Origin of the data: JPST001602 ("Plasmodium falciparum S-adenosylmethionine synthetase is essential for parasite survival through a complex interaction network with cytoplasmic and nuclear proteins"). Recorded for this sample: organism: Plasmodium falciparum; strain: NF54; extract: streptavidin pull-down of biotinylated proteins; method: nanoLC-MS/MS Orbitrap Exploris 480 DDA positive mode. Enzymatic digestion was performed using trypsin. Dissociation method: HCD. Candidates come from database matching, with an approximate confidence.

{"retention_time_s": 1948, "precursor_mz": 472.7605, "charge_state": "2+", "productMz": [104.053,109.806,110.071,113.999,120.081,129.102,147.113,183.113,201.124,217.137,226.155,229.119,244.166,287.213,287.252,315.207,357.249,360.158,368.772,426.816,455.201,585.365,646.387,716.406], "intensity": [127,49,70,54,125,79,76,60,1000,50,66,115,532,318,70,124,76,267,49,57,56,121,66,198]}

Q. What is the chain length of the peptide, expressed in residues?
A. 8 residues long.

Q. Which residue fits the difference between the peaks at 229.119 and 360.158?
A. The interval measures 131.039 and matches methionine (M), residue mass 131.040.

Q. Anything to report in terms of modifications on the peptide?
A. No modifications to list.

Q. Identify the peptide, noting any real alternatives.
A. DIMLDIPK
Confidence in the match: 99%

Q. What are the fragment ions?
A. 104.05 imm. M, 129.10 y1-18, 147.11 y1, 201.12 a2, 226.16 y2-18, 229.12 b2, 244.17 y2, 357.25 y3, 360.16 b3, 585.37 y5, 716.41 y6

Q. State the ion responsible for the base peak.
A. Identity of m/z 201.124: a2 - the first 2 residues (DI), charge 1+, minus CO.

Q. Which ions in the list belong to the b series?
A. b2 and b3.

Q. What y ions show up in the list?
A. y1, y2, y3, y5 and y6.

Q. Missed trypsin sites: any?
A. Zero missed sites.